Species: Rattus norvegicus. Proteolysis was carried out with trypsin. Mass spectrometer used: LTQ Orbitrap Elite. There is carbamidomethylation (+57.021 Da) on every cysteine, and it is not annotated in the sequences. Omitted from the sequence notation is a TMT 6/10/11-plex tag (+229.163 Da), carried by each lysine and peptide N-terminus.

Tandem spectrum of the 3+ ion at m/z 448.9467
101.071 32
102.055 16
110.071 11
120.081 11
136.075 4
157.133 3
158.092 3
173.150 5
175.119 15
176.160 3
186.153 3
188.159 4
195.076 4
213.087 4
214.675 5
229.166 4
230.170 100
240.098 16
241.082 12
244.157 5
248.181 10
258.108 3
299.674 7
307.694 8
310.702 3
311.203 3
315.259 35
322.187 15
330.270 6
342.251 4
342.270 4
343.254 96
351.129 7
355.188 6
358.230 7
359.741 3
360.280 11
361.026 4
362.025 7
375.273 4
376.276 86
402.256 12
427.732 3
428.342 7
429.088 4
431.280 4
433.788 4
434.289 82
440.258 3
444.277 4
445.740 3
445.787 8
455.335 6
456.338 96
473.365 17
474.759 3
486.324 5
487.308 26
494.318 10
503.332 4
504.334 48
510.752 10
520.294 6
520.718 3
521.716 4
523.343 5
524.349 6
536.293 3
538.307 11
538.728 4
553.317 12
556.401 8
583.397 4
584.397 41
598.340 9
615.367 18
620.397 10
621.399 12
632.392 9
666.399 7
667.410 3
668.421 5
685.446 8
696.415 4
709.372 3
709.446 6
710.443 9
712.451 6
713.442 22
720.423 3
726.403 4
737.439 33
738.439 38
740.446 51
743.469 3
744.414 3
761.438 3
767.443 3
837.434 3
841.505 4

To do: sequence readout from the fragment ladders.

The precursor ion (m/z 448.9467, charge 3+) has a neutral mass of 1343.818 Da.

Start at 19.018 (water plus a proton) and follow the y series from the C-terminus:
y1 376.276: +357.258 = K(+229.16)
y2 504.334: +128.058 = Q
y3 632.392: +128.058 = Q
y4 761.438: +129.046 = E
What is left from the last y ion to MH+: 583.39 = a gap, left open

b ladder as read from the N-terminus, with a proton (1.007) as the base:
b1 343.254: +342.247 = L/I with the terminal +229.16
b2 456.338: +113.084 = L/I
b3 584.397: +128.059 = Q
b4 713.442: +129.045 = E
b5 841.505: +128.063 = Q
MH+ - H2O - last b ion: 485.31 = a gap (could be K(+229.16) + Q, in either order)

Result: IIQEQQK, 1343.818 Da (calculated). Caveat: nothing in these steps tells L from I.

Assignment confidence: confident, 99%
Annotation: 101.071 (imm. Q), 102.055 (imm. E), 230.170 (tag ion), 244.157 (y2-NH3++), 315.259 (a1+), 343.254 (b1+), 376.276 (y1+), 428.342 (a2+), 456.338 (b2+), 486.324 (y2-H2O+), 487.308 (y2-NH3+), 504.334 (y2+), 556.401 (a3+), 584.397 (b3+), 615.367 (y3-NH3+), 632.392 (y3+), 685.446 (a4+), 696.415 (b4-NH3+), 713.442 (b4+), 744.414 (y4-NH3+), 761.438 (y4+), 841.505 (b5+)